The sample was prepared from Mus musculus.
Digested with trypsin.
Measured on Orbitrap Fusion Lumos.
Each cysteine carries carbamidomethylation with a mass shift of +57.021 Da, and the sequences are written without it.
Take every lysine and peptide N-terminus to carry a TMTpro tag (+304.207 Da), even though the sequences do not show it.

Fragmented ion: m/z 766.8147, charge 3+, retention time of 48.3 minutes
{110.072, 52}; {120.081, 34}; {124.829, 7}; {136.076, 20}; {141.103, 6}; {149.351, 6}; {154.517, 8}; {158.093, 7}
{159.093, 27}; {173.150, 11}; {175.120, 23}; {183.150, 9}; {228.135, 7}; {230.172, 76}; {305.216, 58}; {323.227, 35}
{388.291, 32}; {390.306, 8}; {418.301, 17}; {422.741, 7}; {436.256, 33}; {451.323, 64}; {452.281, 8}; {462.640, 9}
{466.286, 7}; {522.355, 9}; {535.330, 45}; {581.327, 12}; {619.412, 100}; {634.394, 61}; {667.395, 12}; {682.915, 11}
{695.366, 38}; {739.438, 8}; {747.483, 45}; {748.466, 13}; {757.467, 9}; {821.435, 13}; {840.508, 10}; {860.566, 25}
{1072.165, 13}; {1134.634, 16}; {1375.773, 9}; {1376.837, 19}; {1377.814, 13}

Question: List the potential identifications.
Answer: {"MVVLLCNLKPAK": "99%"}

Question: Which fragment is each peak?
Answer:
* 305.216 = cleaved tag
* 436.256 = b1
* 451.323 = y1
* 522.355 = y2
* 535.330 = b2
* 619.412 = y3
* 634.394 = b3
* 747.483 = b4
* 840.508 = b9++
* 860.566 = b5
* 1134.634 = b7